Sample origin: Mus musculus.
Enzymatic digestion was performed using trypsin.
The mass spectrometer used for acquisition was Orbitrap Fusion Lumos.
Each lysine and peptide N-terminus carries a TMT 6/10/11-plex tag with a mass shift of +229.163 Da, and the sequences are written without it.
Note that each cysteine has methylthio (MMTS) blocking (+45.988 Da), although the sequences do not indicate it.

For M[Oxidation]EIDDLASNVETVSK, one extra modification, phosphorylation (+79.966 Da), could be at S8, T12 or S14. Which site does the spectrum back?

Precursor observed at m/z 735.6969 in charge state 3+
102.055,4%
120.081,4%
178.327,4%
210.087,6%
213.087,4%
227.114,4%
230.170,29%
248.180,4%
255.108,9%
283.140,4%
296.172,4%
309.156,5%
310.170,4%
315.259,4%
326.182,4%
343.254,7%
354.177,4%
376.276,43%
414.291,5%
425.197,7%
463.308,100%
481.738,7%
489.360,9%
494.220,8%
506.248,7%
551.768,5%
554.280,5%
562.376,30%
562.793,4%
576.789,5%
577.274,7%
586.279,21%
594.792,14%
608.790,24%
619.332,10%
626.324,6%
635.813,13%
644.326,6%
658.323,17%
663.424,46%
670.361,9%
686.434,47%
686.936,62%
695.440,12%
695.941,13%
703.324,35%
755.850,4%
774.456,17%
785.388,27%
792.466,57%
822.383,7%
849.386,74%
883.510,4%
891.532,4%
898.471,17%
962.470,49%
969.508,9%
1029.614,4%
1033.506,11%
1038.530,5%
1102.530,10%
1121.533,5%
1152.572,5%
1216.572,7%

What is seen for y4 at 663.424, y5 at 792.466 and y6 at 891.532 fits S8 and does not fit T12. A modification at S8 accounts for y2 at 463.308, y4 at 663.424 and y5 at 792.466, whereas one at S14 does not. The residue carrying it is S8: M[Oxidation]EIDDLAS[Phospho]NVETVSK.

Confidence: 99%
Ion assignments: 102.055 imm. E; 230.170 cleaved tag; 376.276 y1; 463.308 y2; 506.248 b2; 562.376 y3; 619.332 b3; 663.424 y4; 670.361 b4-CH4SO; 774.456 y5-H2O; 785.388 b5-CH4SO; 792.466 y5; 849.386 b5; 891.532 y6; 898.471 b6-CH4SO; 962.470 b6; 969.508 b7-CH4SO; 1033.506 b7; 1102.530 b8-H3PO4; 1216.572 b9-H3PO4